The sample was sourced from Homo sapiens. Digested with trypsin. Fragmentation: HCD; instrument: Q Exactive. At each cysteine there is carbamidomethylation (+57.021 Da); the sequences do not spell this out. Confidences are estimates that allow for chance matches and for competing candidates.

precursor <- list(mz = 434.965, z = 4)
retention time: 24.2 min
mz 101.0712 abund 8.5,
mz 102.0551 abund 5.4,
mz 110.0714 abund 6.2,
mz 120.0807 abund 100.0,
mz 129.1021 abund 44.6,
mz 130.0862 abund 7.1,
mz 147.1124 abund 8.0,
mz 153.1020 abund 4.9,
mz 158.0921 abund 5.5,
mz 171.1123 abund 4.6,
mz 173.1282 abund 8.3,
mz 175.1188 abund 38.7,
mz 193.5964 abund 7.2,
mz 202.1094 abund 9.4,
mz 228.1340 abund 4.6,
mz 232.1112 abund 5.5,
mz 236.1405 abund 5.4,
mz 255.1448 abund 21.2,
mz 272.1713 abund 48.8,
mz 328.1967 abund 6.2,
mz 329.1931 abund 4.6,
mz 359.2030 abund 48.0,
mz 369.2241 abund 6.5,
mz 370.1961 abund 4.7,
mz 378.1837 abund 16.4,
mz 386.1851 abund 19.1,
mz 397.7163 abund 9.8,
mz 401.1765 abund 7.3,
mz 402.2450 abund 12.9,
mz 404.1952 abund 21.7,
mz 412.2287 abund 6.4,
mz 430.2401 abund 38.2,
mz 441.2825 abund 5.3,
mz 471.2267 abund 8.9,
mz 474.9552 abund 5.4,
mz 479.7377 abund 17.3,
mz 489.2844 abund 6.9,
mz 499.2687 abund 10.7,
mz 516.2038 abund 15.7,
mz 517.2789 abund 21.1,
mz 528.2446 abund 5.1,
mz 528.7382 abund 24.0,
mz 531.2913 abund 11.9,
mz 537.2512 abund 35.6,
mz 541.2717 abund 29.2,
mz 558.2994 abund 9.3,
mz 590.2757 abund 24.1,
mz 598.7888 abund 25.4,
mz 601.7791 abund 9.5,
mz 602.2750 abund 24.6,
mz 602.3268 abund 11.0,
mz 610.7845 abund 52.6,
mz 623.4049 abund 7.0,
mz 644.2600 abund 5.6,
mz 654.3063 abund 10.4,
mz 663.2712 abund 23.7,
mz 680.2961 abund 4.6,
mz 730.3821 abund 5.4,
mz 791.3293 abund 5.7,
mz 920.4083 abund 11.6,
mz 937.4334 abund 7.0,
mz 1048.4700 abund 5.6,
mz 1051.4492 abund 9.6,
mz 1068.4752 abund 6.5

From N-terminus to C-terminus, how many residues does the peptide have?
Residue count: 15.

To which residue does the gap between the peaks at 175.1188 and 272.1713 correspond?
The residue mass of proline (P) is 97.0528, which matches the gap of 97.0525.

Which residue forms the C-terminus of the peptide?
R, that is, arginine.

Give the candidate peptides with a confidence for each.
1. KMGSIFDREDQASPR	0.99

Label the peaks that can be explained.
| m/z | ion |
|---|---|
| 101.0712 | imm. Q |
| 102.0551 | imm. E |
| 120.0807 | imm. F |
| 158.0921 | y1-NH3 |
| 175.1188 | y1 |
| 193.5964 | b4-H2O²⁺ |
| 255.1448 | y2-NH3 |
| 272.1713 | y2 |
| 359.2030 | y3 |
| 386.1851 | b4-H2O |
| 401.1765 | internal DRE |
| 404.1952 | b4 |
| 412.2287 | y4-H2O |
| 430.2401 | y4 |
| 471.2267 | y8-NH3²⁺ |
| 479.7377 | y8²⁺ |
| 489.2844 | a5 |
| 499.2687 | b5-H2O |
| 516.2038 | internal DRED |
| 517.2789 | b5 |
| 528.2446 | y9-H2O²⁺ |
| 528.7382 | y9-NH3²⁺ |
| 537.2512 | y9²⁺ |
| 541.2717 | y5-NH3 |
| 558.2994 | y5 |
| 590.2757 | b10²⁺ |
| 601.7791 | y10-H2O²⁺ |
| 602.2750 | y10-NH3²⁺ |
| 610.7845 | y10²⁺ |
| 654.3063 | b11²⁺ |